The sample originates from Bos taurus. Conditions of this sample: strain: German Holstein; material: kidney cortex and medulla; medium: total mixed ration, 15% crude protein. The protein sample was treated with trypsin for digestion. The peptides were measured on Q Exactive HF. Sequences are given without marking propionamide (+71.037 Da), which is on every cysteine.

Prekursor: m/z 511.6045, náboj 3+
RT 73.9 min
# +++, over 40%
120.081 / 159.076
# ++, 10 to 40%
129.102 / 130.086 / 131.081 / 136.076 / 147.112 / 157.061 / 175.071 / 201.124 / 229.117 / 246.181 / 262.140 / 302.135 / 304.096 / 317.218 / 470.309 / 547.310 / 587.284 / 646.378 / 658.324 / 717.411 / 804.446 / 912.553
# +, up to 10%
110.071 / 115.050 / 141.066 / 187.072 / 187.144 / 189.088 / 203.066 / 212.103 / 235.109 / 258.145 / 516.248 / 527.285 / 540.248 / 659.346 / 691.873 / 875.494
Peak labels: 129.102 (y(1)-H2O) | 130.086 (y(1)-NH3) | 147.112 (y(1)) | 246.181 (y(2)) | 258.145 (int. SAV) | 302.135 (int. TEA) | 304.096 (b(3)) | 317.218 (y(3)) | 516.248 (b(5)) | 547.310 (y(5)) | 587.284 (b(6)) | 646.378 (y(6)) | 658.324 (b(7)) | 717.411 (y(7)) | 804.446 (y(8))
Suggested sequence: MGDLVAAASAVTEAVK [99%]
Formula: C65H113N17O23S
Mass error: +0.0 ppm
Matched intensity: 41%